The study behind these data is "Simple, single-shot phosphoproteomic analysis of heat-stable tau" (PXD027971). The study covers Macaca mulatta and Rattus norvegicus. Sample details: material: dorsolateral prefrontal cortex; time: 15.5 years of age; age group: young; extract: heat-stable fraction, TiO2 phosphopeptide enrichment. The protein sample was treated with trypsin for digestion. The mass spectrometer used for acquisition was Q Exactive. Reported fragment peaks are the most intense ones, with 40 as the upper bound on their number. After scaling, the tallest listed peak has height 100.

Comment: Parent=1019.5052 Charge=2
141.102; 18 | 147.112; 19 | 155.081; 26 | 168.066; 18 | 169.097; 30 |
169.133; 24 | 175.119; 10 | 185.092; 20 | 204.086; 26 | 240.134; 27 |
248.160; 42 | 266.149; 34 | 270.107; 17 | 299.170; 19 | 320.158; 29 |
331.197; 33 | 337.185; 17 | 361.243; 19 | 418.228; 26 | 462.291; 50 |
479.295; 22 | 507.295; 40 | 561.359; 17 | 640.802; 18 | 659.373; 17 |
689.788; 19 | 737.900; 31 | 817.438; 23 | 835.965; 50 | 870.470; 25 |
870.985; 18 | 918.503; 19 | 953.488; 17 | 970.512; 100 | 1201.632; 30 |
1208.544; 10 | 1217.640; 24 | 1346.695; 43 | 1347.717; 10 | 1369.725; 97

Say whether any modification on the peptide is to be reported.
Yes, it carries phosphorylation on S3.

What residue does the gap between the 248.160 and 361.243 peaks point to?
Between the peaks lies a gap of 113.083, matching leucine or isoleucine (L/I), for which the residue mass is 113.084.

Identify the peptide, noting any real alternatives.
AES(+79.97)PVKEEAVEEVVTITK
ID confidence: 0.99

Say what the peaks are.
y1+ (147.112), y2+ (248.160), b3-H3PO4+ (270.107), y3+ (361.243), y4+ (462.291), y5+ (561.359), b12-H3PO4++ (640.802), b12++ (689.788), y13++ (737.900), y15++ (835.965), y16-H3PO4++ (870.470), y8+ (918.503), prec-H3PO4++ (970.512), y11+ (1217.640), y12+ (1346.695)

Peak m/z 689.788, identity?
m/z 689.788 is assigned as b12++, that is, the first 12 residues (AESPVKEEAVEE), charge 2+.

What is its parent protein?
Neurofilament medium polypeptide (NEFM, F6XT64, Macaca mulatta), residues 737 to 754 (not unique: other genes encoding it, 1).

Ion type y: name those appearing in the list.
y1, y2, y3, y4, y5, y8, y11, y12, y13 and y15.

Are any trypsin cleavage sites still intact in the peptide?
The missed-cleavage count is 1, with no cut after K6.